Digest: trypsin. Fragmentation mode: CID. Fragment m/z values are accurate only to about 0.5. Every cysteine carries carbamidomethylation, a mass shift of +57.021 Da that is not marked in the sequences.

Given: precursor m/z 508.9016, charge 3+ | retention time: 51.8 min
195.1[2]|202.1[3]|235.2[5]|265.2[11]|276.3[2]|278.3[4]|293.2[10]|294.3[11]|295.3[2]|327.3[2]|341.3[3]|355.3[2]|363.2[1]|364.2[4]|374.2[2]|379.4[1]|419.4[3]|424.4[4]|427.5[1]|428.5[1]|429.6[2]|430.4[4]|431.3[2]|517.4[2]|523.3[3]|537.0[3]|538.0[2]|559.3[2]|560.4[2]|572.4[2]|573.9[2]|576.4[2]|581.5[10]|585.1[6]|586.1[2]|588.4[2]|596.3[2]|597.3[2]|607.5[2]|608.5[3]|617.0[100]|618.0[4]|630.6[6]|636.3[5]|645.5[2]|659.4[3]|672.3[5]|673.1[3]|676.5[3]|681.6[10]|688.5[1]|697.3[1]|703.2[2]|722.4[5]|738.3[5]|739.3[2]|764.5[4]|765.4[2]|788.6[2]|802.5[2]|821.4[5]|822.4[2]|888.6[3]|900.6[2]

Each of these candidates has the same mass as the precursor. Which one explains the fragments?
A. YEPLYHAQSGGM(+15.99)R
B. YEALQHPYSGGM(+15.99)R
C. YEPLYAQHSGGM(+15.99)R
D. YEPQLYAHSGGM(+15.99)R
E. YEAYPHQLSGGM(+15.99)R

Answer: E (YEAYPHQLSGGM(+15.99)R).

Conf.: 0.99
Fragment assignments: y5 523.3, y6 636.3, y7 764.5, y10^2 581.5, y11^2 617.0, y12^2 681.6, b2 293.2, b3 364.2, b10^2 573.9, a2 265.2, y7 isotope 765.4